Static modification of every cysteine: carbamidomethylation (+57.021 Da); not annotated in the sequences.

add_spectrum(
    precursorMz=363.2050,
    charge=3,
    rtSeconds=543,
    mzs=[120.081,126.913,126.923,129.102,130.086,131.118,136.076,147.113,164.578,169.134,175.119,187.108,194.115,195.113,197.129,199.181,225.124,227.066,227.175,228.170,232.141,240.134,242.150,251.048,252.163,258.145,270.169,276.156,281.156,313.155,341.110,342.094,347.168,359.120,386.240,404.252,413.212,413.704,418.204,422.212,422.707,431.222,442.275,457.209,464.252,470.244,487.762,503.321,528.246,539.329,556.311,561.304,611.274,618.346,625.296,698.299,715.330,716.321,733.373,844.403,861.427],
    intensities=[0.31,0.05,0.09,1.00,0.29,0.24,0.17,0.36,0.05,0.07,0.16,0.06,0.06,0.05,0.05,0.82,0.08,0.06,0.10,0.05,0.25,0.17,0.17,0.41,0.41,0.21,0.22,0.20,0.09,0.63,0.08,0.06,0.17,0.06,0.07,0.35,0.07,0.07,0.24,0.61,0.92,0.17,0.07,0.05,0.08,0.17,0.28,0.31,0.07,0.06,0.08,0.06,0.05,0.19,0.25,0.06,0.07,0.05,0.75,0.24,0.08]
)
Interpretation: LLQDDVKEK (confident)
Modifications: none; Chemical formula: C47H82N12O17; Mass error: +1.0 ppm; Share of listed intensity explained: 61%; Bond coverage: 8 of 8; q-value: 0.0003
What each peak is:
129.102: y1-H2O
130.086: y1-NH3
147.113: y1
194.115: y3-NH3++
199.181: a2
227.175: b2
228.170: int(VK)
242.150: int(LQ)
252.163: y4++
258.145: y2-H2O
276.156: y2
359.120: int(QDD)
386.240: y3-H2O
404.252: y3
422.212: y7-H2O++
422.707: y7-NH3++
431.222: y7++
487.762: y8++
503.321: y4
618.346: y5
733.373: y6
844.403: y7-NH3
861.427: y7

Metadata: Proteolysis was carried out with trypsin. The spectra were recorded with HCD fragmentation.